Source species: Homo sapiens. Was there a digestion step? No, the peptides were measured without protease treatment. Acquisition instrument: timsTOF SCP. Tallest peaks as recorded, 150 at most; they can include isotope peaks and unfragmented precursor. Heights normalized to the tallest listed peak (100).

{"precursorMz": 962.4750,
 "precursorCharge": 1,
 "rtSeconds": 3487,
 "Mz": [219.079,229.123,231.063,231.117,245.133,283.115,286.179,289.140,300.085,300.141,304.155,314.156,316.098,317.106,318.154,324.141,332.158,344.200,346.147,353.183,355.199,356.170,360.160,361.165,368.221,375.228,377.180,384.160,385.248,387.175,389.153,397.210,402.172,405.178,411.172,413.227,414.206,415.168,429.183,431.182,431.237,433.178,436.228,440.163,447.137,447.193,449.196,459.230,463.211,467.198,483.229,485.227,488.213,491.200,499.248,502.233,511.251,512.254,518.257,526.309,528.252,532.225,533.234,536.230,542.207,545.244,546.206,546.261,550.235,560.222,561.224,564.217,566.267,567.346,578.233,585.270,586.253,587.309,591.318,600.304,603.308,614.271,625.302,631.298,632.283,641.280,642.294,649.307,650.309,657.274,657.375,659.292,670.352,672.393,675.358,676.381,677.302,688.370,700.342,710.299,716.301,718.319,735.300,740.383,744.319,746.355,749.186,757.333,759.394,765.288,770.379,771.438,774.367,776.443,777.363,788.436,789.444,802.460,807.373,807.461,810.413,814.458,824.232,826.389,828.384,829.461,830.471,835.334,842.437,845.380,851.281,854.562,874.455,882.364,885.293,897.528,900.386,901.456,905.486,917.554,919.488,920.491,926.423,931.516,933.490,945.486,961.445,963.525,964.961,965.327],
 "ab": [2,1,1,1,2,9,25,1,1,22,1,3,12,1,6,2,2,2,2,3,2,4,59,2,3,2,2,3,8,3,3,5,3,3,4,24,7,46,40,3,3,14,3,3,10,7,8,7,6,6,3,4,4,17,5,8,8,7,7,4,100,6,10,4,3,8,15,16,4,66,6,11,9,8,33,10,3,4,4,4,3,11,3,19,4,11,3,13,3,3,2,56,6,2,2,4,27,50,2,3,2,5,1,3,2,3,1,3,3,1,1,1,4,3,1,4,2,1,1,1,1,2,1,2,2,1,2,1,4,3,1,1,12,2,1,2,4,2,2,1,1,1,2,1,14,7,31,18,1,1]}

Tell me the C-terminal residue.
It is valine (V).

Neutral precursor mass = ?
It comes to 961.468 Da, via (m/z − 1.00728) × 1.

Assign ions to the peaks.
286.179 y3 +PAV; 385.248 y4 +V; 603.308 y6 +MS; 718.319 y7 +D; 245.133 b2 +ML; 360.160 b3 +D; 491.200 b4 +M; 578.233 b5 +S; 677.302 b6 +V; 774.367 b7 +P; 845.380 b8 +A; 700.342 y7-H2O; 560.222 b5-H2O; 659.292 b6-H2O; 332.158 a3; 463.211 a4; 550.235 a5; 649.307 a6; 746.355 a7; 300.141 internal MSV-H2O; 318.154 internal MSV; 355.199 internal SVPA; 433.178 internal DMSV; 447.193 internal LDMS; 361.165 b3 13C; 561.224 b5-H2O 13C; 650.309 a6 13C

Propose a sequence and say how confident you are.
1. MLDMSVPAV: 0.99

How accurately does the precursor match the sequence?
Calculated m/z 962.4686 implies an error of +6.7 ppm.

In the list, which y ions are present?
y3, y4, y6 and y7.